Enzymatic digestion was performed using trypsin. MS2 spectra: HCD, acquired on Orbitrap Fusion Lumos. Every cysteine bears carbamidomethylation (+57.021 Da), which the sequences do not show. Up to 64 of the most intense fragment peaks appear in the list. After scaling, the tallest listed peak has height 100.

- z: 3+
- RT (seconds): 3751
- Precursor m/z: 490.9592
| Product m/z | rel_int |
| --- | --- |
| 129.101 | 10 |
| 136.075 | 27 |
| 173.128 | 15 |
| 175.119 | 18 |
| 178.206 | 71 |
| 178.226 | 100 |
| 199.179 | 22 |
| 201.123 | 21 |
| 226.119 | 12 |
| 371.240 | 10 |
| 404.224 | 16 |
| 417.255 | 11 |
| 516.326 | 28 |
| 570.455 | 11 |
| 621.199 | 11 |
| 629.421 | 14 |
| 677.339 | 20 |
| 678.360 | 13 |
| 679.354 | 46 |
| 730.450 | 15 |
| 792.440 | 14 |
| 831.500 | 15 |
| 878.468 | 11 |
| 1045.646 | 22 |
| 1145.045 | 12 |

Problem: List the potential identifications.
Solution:
1) LSPQTLTTIVK(gg)R | 99%

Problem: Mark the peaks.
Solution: 516.326 = y3 | 1045.646 = y8 | 201.123 = b2 | 175.119 = y1 | 831.500 = y6 | 730.450 = y5 | 173.128 = a2 | 629.421 = y4 | 417.255 = y2
Apparently also in the isolation window: HGGSLGLGLAAMGTAR, charge 3, m/z 490.26; its peaks: 404.224 = y4 | 677.339 = y7 | 679.354 = b8 | 792.440 = b9